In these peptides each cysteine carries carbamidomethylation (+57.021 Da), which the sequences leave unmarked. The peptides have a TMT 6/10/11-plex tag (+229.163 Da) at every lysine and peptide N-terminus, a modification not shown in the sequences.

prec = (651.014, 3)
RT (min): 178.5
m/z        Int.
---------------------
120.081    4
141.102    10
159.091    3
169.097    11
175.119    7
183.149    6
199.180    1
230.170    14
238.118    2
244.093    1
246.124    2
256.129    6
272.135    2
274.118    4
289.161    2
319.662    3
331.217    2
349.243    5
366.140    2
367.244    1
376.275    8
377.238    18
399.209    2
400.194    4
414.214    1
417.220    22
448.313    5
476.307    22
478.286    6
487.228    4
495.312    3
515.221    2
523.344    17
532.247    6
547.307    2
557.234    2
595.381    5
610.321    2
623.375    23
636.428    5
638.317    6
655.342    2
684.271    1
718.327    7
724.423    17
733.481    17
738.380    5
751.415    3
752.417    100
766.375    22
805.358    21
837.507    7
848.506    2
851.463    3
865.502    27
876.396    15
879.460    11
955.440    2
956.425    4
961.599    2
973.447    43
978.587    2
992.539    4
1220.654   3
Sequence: FVFEIIPASWDQNR
Certainty: very strong
Elemental formula: C89[13C]4H136N21[15N]O24; Calculated monoisotopic mass: 1950.0202 Da; Species: Homo sapiens; Precursor neutral mass: 1950.020 Da; Residues the ladder does not order: none
Fragment ions:
175.119 y1
289.161 y2
417.220 y3
532.247 y4
718.327 y5
805.358 y6
876.396 y7
973.447 y8
487.228 y8++
377.238 b1
476.307 b2
623.375 b3
752.417 b4
865.502 b5
978.587 b6
272.135 y2-NH3
399.209 y3-H2O
400.194 y3-NH3
515.221 y4-NH3
955.440 y8-H2O
956.425 y8-NH3
349.243 a1
448.313 a2
595.381 a3
724.423 a4
837.507 a5
141.102 PA-CO internal
169.097 PA internal
238.118 PAS-H2O internal
244.093 DQ internal
246.124 SW-CO internal
256.129 PAS internal
274.118 SW internal
557.234 PASWD internal
120.081 immonium F
159.091 immonium W
230.170 whole tag
Further peaks fit a co-eluting peptide: TFCQLILDPIFK (3+, m/z 651.71): y1 376.275, b2 478.286, y2 523.344, y3 636.428, b3 638.317, y4 733.481, b4 766.375, y5 848.506, b5 879.460, b6 992.539, b8 1220.654

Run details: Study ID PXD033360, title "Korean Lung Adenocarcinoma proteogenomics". Species: Homo sapiens. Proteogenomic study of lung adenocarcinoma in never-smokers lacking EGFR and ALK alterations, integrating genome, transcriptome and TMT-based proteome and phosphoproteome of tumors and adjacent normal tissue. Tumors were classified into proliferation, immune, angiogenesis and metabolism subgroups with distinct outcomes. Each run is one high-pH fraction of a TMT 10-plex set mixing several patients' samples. Sample conditions: material: lung tissue; clinical group: never-smoker lung adenocarcinoma without EGFR or ALK alteration; extract: tryptic peptides, high-pH reversed-phase fraction, global proteome; fraction: 23. Digest: trypsin. Setup: Q Exactive, HCD.